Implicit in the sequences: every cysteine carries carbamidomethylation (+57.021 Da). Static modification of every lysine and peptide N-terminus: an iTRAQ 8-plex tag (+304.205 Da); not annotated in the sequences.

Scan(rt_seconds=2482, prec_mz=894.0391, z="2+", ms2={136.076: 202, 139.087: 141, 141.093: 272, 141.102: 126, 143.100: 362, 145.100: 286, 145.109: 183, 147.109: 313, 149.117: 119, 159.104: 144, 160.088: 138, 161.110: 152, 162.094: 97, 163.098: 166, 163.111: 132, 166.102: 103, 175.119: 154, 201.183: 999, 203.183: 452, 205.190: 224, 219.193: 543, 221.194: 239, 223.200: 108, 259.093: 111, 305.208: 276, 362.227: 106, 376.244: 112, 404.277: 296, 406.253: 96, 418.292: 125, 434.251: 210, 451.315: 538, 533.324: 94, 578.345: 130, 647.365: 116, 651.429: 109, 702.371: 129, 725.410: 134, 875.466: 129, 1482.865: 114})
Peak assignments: 451.315 y1 +K, 651.429 y3 +LS, 406.253 b1 +T, 578.345 b3 +TA, 725.410 b4 +F, 305.208 tag ion
Ranking: {"TTAFLQGILSK": "leaning"}
Precursor neutral mass: 1786.064 Da

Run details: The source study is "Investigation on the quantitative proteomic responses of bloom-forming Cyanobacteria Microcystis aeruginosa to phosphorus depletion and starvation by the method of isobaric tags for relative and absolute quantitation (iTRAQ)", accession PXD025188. The material is from Microcystis aeruginosa. Cells ground in liquid nitrogen, TCA/acetone precipitation, SDT lysis, FASP trypsin digestion, 8-plex iTRAQ labelling, pooled, SCX fractionation into 15 fractions, C18 nanoLC-MS/MS (60 min) on Q Exactive, positive mode, top-10 HCD. Recorded for this sample: strain: FACHB-905; material: cells; medium: BG-11 with varied phosphorus; time: 7 days; mixed conditions: phosphorus 5.4 mg/L (2 replicates), 0.054 mg/L (3 replicates), 0 mg/L (3 replicates); fraction: SCX fraction 5. Digestion protease: trypsin. Tandem mass spectra were obtained on Q Exactive HF by means of HCD fragmentation.